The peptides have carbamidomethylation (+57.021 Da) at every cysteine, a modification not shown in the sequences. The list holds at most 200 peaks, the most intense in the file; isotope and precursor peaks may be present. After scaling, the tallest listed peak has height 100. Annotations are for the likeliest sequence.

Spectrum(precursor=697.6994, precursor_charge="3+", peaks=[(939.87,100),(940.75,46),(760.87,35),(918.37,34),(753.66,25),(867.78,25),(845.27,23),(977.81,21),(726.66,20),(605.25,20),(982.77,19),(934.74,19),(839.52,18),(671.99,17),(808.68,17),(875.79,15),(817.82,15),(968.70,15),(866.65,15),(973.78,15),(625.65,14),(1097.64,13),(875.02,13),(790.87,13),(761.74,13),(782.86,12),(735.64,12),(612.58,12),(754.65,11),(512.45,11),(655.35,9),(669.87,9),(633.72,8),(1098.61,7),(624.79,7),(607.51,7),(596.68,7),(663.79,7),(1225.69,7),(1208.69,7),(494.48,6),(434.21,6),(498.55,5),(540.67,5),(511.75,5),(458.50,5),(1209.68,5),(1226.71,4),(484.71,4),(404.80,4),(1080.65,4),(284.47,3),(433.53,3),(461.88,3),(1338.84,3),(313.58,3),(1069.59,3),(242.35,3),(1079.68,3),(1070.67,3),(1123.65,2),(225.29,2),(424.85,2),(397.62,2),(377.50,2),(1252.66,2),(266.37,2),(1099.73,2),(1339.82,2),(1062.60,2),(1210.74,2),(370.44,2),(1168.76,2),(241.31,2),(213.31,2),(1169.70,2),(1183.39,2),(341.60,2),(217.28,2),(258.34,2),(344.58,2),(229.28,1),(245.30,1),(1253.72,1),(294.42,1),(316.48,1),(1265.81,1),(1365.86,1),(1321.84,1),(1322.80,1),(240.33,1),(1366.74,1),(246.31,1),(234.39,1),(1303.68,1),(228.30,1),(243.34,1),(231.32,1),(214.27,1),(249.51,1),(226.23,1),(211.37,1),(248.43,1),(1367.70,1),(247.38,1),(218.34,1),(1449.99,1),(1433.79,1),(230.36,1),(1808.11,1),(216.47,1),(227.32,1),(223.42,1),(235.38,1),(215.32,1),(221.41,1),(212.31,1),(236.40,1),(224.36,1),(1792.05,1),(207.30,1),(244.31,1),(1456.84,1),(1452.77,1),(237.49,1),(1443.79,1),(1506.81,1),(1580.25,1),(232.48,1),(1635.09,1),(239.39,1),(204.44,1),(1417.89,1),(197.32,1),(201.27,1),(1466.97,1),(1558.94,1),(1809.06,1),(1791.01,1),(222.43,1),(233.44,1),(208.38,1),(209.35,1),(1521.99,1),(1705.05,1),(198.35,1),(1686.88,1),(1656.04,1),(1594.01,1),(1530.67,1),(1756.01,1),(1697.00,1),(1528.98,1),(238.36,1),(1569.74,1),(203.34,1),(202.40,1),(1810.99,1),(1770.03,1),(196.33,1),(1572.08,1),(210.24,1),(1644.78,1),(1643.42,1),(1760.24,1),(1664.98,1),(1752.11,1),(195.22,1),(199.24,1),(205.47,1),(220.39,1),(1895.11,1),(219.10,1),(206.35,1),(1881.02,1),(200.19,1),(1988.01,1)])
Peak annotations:
y3+ +LHK: 397.62
y4+ +T: 498.55
y5+ +N: 612.58
y6+ +N: 726.66
y7+ +L: 839.52
y8+ +E: 968.70
y9+ +E: 1097.64
y10+ +Q: 1225.69
y11+ +I: 1338.84
y11++: 669.87
y13++ +LQ: 790.87
y17++: 977.81
b2+ +HS: 225.29
b5+ +STV: 512.45
b6+ +L: 625.65
b6++: 313.58
b7+ +Q: 753.66
b7++: 377.50
b8+ +I: 866.65
b8++: 434.21
b10+ +QE: 1123.65
b11+ +E: 1252.66
y2-H2O+: 266.37
y9-H2O+: 1079.68
y9-NH3+: 1080.65
y9-H2O++: 540.67
y10-NH3+: 1208.69
b5-H2O+: 494.48
b6-H2O+: 607.51
b7-H2O+: 735.64
b7+ isotope: 754.65
y9+ isotope: 1098.61
y10-NH3+ isotope: 1209.68
y10+ isotope: 1226.71
b11+ isotope: 1253.72
y11+ isotope: 1339.82
Potential peptides:
  HSSTVLQIQEELNNTLHK (firm, 99%)
Modified residues: none | Error: +0.4 ppm | Protein match: Hyaluronan mediated motility receptor (HMMR, A0A8V0YBZ2) | Residues: 445-462 | Organism: Gallus gallus | Residues the ladder does not order: S3-V5, L16-K18

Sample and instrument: The specimen is from Gallus gallus. The proteins had been digested by trypsin. The mass spectrometer used for acquisition was LTQ Orbitrap Velos. Fragments were measured at unit resolution, so match them within 0.5 m/z.